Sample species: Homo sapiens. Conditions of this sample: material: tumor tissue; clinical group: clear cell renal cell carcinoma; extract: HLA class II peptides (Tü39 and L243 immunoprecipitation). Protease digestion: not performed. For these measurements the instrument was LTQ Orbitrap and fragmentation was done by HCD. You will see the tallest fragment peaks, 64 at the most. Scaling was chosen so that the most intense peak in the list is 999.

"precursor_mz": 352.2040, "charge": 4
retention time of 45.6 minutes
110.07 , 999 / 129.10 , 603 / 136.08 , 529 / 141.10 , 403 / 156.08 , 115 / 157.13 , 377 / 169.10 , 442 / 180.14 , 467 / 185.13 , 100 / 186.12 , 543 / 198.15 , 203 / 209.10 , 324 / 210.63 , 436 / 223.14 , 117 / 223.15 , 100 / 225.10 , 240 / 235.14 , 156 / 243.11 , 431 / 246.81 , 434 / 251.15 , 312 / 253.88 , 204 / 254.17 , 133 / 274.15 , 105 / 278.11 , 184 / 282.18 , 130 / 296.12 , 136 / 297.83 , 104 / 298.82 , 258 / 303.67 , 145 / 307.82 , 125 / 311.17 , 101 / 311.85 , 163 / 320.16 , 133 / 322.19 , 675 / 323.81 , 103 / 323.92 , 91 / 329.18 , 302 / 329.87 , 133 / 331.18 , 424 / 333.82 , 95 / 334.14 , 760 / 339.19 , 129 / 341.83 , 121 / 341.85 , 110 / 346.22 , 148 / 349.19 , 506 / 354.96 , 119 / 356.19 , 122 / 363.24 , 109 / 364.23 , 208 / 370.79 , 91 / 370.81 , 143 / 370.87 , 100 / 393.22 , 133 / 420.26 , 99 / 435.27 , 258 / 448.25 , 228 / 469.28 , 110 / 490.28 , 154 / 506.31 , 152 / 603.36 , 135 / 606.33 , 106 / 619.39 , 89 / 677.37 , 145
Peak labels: [(110.07, "H immonium"), (136.08, "Y immonium"), (169.10, "b(2)-NH3"), (186.12, "b(2)"), (225.10, "y(2)-H2O"), (235.14, "y(4)(2+)"), (243.11, "y(2)"), (282.18, "internal PAI"), (303.67, "y(5)(2+)"), (322.19, "internal IAH"), (331.18, "b(3)-H2O"), (339.19, "y(6)(2+)"), (349.19, "b(3)"), (356.19, "y(3)"), (364.23, "internal HLI"), (393.22, "internal AIAH"), (420.26, "a(4)"), (435.27, "internal IAHL"), (448.25, "b(4)"), (469.28, "y(4)"), (490.28, "internal PAIAH"), (603.36, "internal PAIAHL"), (606.33, "y(5)"), (677.37, "y(6)")]
Best hit: GKYVPAIAHLIHS
ID confidence: 99%
Modifications: none
Molecular formula: C66H104N18O16
Bonds covered: 8 of 12
Protein: Probable serine carboxypeptidase CPVL (CPVL, Q9H3G5)
Position in protein: 207-219
Stretches of unproven order: G1-K2, P5-I7, H12-S13